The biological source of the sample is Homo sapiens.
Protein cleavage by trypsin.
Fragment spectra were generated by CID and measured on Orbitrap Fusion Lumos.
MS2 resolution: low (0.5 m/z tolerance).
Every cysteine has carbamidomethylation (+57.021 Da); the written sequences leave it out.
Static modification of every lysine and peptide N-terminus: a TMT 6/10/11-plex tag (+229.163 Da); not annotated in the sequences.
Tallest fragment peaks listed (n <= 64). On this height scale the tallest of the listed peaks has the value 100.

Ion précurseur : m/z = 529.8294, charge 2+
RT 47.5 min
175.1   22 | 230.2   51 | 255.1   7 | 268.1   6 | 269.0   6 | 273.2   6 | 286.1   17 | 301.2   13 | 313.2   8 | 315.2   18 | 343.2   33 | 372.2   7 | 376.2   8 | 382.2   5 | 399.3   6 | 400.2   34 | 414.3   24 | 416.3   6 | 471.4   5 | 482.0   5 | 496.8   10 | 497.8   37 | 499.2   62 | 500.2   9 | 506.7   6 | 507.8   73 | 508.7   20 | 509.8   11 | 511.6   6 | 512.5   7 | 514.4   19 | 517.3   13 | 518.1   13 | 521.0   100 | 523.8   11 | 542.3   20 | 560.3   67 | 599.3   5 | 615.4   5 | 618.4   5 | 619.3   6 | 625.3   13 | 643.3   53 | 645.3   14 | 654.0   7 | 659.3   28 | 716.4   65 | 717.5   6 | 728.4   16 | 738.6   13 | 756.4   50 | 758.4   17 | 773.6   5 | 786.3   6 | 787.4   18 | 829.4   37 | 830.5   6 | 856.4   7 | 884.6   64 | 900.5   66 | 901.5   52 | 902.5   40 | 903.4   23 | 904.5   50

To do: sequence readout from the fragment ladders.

Precursor: m/z 529.8294; charge: 2+; neutral mass: 1057.644 Da.

y series, read from the C-terminus, beginning at water plus a proton (19.018):
y1 175.1: +156.1 = R
y3 416.3: +241.2 = a gap, perhaps L/I + Q
y4 517.3: +101.0 = T
y5 645.3: +128.0 = Q
y6 716.4: +71.1 = A
What is left from the last y ion to MH+: 342.3 = L/I with the terminal +229.16

b-ion ladder, read starting at the N-terminus, from a single proton (1.007):
b1 343.2: +342.2 = L/I with the terminal +229.16
b2 414.3: +71.1 = A
b3 542.3: +128.0 = Q
b4 643.3: +101.0 = T
b5 756.4: +113.1 = L/I
b6 884.6: +128.2 = Q
From: last b ion; to: whole peptide (MH+ - H2O); difference: 156.0 = R

For the matched peptide, LAQTLQR, the calculated mass is 1057.645 Da. The steps do not tell L from I, so the letters chosen there are not shown by the ladders.

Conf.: near certain, 99%
Fragment assignments:
| m/z | ion |
|---|---|
| 175.1 | y1 |
| 286.1 | y2-NH3 |
| 315.2 | a1 |
| 343.2 | b1 |
| 399.3 | y3-NH3 |
| 414.3 | b2 |
| 416.3 | y3 |
| 514.4 | a3 |
| 517.3 | y4 |
| 521.0 | p-H2O++ |
| 542.3 | b3 |
| 615.4 | a4 |
| 625.3 | b4-H2O |
| 643.3 | b4 |
| 645.3 | y5 |
| 716.4 | y6 |
| 717.5 | y6 iso1 |
| 756.4 | b5 |
| 856.4 | a6 |
| 884.6 | b6 |